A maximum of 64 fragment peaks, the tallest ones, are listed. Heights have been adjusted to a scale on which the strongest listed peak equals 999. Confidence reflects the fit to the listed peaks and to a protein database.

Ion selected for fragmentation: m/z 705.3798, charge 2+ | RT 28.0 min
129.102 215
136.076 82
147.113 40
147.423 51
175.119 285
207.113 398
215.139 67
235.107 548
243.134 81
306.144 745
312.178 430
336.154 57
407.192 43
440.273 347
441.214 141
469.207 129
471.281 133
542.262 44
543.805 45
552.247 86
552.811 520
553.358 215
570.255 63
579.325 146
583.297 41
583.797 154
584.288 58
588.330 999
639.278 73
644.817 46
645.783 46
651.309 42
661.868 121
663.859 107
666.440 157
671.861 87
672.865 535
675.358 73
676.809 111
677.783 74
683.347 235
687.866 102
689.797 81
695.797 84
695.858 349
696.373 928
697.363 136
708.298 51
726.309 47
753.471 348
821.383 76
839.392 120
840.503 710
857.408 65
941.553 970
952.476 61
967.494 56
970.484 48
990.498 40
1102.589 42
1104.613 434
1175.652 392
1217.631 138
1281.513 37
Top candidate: SFAYTSSLIKHR (99%)
Modified residues: none; Theoretical neutral mass: 1408.7463 Da; Matched intensity: 76%; Backbone bonds with an ion: 11 of 11
Labelled peaks: 136.08 imm Y; 175.12 y1; 207.11 a2; 235.11 b2; 306.14 b3; 312.18 y2; 336.15 internal AYT; 440.27 y3; 441.21 a4; 469.21 b4; 471.28 y8++; 542.26 a5; 543.81 y9-H2O++; 552.25 b5-H2O; 552.81 y9++; 553.36 y4; 570.26 b5; 579.33 y10-H2O++; 588.33 y10++; 639.28 b6-H2O; 661.87 y11++; 666.44 y5; 696.37 p-H2O++; 726.31 b7-H2O; 753.47 y6; 839.39 b8-H2O; 840.50 y7; 857.41 b8; 941.55 y8; 952.48 b9-H2O; 970.48 b9; 1104.61 y9; 1175.65 y10; 1217.63 b11-H2O

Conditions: Experimental condition: run type: standard. Spectra were acquired by HCD fragmentation. The peptides are synthetic standards.